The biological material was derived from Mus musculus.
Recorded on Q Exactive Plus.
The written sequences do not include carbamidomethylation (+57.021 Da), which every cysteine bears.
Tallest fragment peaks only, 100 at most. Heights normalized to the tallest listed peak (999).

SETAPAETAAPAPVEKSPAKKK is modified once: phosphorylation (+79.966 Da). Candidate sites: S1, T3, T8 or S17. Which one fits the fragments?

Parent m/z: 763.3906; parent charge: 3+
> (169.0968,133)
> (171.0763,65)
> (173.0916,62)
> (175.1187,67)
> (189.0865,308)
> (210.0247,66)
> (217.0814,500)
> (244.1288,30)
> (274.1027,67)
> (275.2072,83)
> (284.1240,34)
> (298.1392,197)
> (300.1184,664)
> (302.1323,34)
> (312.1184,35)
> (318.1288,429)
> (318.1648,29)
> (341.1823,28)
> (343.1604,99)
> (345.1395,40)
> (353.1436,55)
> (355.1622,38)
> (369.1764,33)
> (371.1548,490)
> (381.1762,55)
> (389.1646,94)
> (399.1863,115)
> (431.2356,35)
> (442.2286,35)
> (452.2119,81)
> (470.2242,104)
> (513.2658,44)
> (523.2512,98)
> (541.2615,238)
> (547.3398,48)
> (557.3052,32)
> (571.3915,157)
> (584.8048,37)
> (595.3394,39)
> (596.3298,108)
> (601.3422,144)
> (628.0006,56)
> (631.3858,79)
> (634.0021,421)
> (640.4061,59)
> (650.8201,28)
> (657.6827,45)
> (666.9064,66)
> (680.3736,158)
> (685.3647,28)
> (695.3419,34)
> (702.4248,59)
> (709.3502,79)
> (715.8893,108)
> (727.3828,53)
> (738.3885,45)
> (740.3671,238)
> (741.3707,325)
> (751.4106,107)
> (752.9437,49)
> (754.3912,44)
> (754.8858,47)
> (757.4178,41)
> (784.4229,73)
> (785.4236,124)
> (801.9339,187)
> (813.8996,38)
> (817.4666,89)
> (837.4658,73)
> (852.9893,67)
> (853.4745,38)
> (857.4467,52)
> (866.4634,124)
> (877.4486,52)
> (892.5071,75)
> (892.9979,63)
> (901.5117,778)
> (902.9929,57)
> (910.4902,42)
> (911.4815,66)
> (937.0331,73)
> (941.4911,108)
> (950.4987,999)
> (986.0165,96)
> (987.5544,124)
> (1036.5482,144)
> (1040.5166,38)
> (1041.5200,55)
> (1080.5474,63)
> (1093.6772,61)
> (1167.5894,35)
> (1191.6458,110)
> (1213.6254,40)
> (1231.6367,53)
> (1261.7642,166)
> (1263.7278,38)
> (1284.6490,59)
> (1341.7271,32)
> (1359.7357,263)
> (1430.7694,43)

Position of the modification: S17. Written out: SETAPAETAAPAPVEKS(ph)PAKKK. Ion(s) y12++ at 680.3736, y10 at 1191.6458 and y12 at 1359.7357: match for S17, no match for T8. When tested against b3 at 318.1288, y18++ at 950.4987 and y12 at 1359.7357, the placement at S17 holds and the placement at T3 does not. With the modification on S17 there is a fit to b2 at 217.0814, b3 at 318.1288 and y18++ at 950.4987; with it on S1 there is not.

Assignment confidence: very high, 99%
Peaks accounted for: y2 = 275.2072 | y5 = 571.3915 | y6 = 738.3885 | y10 = 1191.6458 | y10++ = 596.3298 | y12 = 1359.7357 | y12++ = 680.3736 | y13 = 1430.7694 | y13++ = 715.8893 | y14++ = 751.4106 | y15++ = 801.9339 | y18++ = 950.4987 | y19++ = 986.0165 | y19+++ = 657.6827 | y20++ = 1036.5482 | b2 = 217.0814 | b3 = 318.1288 | b4 = 389.1646 | y6-H3PO4 = 640.4061 | y10-H3PO4 = 1093.6772 | y10-H3PO4++ = 547.3398 | y12-H3PO4 = 1261.7642 | y12-H2O = 1341.7271 | y12-H3PO4++ = 631.3858 | y13-H3PO4++ = 666.9064 | y14-H3PO4++ = 702.4248 | y15-H3PO4++ = 752.9437 | y16-H3PO4++ = 817.4666 | y16-H2O++ = 857.4467 | y17-H3PO4++ = 852.9893 | y18-H3PO4++ = 901.5117 | y18-H2O++ = 941.4911 | y19-H3PO4++ = 937.0331 | y20-H3PO4++ = 987.5544 | b3-H2O = 300.1184 | b4-H2O = 371.1548 | a2 = 189.0865 | internal-AP = 169.0968 | internal-TA = 173.0916 | internal-TAA = 244.1288 | internal-ETA-H2O = 284.1240 | internal-PAE = 298.1392 | internal-ETA = 302.1323 | internal-TAPA = 341.1823 | internal-APAE = 369.1764 | internal-ETAP = 399.1863 | internal-PAETA = 470.2242 | internal-PAETAA = 541.2615